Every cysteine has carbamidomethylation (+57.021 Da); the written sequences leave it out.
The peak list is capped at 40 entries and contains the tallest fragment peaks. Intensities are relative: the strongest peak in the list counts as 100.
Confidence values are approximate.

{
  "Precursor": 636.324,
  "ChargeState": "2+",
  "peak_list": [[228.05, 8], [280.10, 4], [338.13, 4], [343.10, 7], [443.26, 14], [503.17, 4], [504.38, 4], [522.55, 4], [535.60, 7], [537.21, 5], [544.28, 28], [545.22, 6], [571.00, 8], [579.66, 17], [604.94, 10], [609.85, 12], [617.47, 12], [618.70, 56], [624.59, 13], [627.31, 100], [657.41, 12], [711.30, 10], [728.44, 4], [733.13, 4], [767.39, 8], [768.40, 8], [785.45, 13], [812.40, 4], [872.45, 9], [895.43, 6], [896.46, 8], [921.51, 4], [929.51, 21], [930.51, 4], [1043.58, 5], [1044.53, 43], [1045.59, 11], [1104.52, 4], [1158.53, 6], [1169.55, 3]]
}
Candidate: LNDGSQITYEK(+4.03)
ID confidence: 0.99
Modifications: a SILAC label on K11; Calculated mass: 1270.6343 Da; Organism: Homo sapiens
Peak annotations: 280.10 y2, 443.26 y3, 544.28 y4, 657.41 y5, 785.45 y6, 872.45 y7, 929.51 y8, 1044.53 y9, 1158.53 y10, 579.66 y10^2+, 228.05 b2, 343.10 b3, 728.44 b7, 767.39 y6-H2O, 711.30 b7-NH3, 812.40 b8-NH3, 1104.52 b10-NH3, 627.31 precursor-H2O^2+, 545.22 y4 iso1, 930.51 y8 iso1, 1045.59 y9 iso1

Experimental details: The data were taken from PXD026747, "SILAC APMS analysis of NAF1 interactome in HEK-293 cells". Taxonomy: Homo sapiens. Sample conditions: strain: Flp-In T-REx 293; material: cells; time: 3 h induction. The proteins underwent trypsin digestion. Acquisition was done on LTQ Orbitrap Elite. Expect fragment mass errors of up to 0.5 m/z.